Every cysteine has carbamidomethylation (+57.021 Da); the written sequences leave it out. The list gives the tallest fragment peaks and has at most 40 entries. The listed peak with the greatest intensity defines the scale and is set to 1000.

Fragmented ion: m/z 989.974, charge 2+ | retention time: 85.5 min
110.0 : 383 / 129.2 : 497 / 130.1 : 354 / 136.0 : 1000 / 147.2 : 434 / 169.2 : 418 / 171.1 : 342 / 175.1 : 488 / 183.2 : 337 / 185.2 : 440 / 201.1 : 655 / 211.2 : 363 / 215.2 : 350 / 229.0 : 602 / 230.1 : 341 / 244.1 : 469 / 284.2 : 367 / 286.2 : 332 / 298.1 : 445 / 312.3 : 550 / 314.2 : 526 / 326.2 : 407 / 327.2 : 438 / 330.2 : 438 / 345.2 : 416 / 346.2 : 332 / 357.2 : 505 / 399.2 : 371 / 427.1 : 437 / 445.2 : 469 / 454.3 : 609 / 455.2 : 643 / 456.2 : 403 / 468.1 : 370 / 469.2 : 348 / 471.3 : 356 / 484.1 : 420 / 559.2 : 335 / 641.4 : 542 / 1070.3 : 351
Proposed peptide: DLSELSTYSYVDNVAFR
Conf.: good
Mods: none; Chemical formula: C88H131N21O31; Theoretical neutral mass: 1977.9320 Da; Share of listed intensity explained: 25%; Bond coverage: 4 of 16; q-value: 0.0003; Measured neutral mass: 1977.933 Da; Residues the ladder does not order: D1-L2, S3-E4, L5-Y8, S9-F16
Assigned peaks:
- imm. Y, 136.0
- y1, 175.1
- a2, 201.1
- b2, 229.0
- b3-H2O, 298.1
- b4-H2O, 427.1
- b4, 445.2
- y9, 1070.3

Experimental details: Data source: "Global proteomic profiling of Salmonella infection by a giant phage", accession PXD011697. Species: Salmonella phage SPN3US. The sample: material: cells; medium: M9CA medium with glucose. The enzyme used for digestion was trypsin. The instrument was Orbitrap Fusion Lumos. Low-resolution MS/MS; allow 0.5 m/z on fragment masses.